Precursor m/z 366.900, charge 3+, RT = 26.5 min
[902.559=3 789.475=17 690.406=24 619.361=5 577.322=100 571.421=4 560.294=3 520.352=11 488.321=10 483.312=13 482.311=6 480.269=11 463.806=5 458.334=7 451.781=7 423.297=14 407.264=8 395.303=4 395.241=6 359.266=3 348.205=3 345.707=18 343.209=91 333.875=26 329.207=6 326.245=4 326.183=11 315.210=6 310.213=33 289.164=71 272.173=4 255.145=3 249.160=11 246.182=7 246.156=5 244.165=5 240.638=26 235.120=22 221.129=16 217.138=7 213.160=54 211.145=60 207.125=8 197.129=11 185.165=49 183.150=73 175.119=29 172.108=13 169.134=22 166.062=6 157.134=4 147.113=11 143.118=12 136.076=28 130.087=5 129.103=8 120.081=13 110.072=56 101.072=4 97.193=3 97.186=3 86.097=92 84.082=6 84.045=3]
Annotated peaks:
86.097	imm. L/I
110.072	imm. H
169.134	a2
172.108	y3++
175.119	y1
183.150	int(PL-CO)
185.165	int(LV-CO)
197.129	b2
207.125	int(PH-CO)
211.145	int(PL)
213.160	int(LV)
235.120	int(PH)
240.638	y4++
246.156	y2
289.164	y5++
310.213	b3
326.183	y3-NH3
326.245	int(LVL)
333.875	y9+++
343.209	y3
345.707	y6++
348.205	int(LPH)
395.241	y7++
423.297	int(PLVL)
451.781	y8++
480.269	y4
520.352	int(PLVLP)
560.294	y5-NH3
577.322	y5
690.406	y6
789.475	y7
902.559	y8
Top hit: VPLVLPHPAR (firm, 99%)
Modifications: none | Calculated monoisotopic mass: 1097.6709 Da | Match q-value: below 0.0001 | Source protein: Vitellogenin A (VgA, A0A1L5LBJ0) | Position in protein: 978-987 | Measured neutral mass: 1097.678 Da | Order not fixed by the main ion series: none

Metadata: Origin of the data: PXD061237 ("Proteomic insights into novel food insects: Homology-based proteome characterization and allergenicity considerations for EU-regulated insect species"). Experimental condition: material: dried whole insect powder. The digest was prepared with trypsin. Measured on Q Exactive HF.